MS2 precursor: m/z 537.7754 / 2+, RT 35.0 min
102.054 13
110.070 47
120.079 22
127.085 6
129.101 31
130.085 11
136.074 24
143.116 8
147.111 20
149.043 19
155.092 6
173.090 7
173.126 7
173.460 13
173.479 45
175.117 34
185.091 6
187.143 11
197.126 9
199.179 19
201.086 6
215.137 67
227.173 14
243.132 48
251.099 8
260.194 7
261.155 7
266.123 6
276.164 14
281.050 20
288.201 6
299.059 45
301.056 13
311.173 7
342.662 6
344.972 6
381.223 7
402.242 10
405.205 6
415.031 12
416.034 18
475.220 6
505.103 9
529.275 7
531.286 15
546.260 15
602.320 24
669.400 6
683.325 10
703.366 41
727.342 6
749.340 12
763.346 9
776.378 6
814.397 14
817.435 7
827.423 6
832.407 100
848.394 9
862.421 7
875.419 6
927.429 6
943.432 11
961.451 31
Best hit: LEETAENLR
Probability: 0.99
Mods: none
Formula: C44H75N13O18
Explained intensity: 39%
Backbone bonds with an ion: 8 of 8
Peak assignments: imm E 102.054, y1+ 175.117, a2+ 215.137, b2+ 243.132, y2+ 288.201, y3+ 402.242, y4+ 531.286, y5+ 602.320, y6+ 703.366, y7-H2O+ 814.397, y7+ 832.407, y8-H2O+ 943.432, y8+ 961.451

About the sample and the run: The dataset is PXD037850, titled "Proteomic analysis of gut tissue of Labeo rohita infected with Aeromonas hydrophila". Taxon: Labeo rohita. Recorded for this sample: material: intestine tissue; treatment: vehicle (PBS injection); time: 48 hours post infection. The peptides come from proteins digested with trypsin. Instrument: Orbitrap Fusion (fragmentation by HCD).